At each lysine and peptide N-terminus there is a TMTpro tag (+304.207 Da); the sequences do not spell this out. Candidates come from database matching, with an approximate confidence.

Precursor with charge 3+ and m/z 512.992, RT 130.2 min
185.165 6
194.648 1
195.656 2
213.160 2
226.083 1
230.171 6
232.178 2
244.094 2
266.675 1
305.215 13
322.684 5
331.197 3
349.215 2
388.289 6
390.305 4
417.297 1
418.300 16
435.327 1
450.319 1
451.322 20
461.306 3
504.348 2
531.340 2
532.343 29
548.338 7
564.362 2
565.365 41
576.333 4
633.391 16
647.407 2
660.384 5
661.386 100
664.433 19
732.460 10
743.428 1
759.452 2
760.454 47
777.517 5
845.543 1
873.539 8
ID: LNEVIVNK 99%
Elemental formula: C57[13C]14H123N13[15N]4O19
Matched intensity: 88%
Bond coverage: 7 of 7
Stretches of unproven order: none
Annotated peaks: {"451.322": "y1", "565.365": "y2", "664.433": "y3", "777.517": "y4", "418.300": "b1", "532.343": "b2", "661.386": "b3", "760.454": "b4", "873.539": "b5", "548.338": "y2-NH3", "647.407": "y3-NH3", "743.428": "b4-NH3", "390.305": "a1", "504.348": "a2", "633.391": "a3", "732.460": "a4", "845.543": "a5", "185.165": "internal VI-CO", "213.160": "internal VI", "226.083": "internal NE-H2O", "244.094": "internal NE", "305.215": "cleaved tag"}

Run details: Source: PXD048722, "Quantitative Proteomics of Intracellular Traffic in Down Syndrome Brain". Biological source: Mus musculus. Enzyme used for proteolysis: trypsin. Measurements were performed with Orbitrap Fusion as the instrument.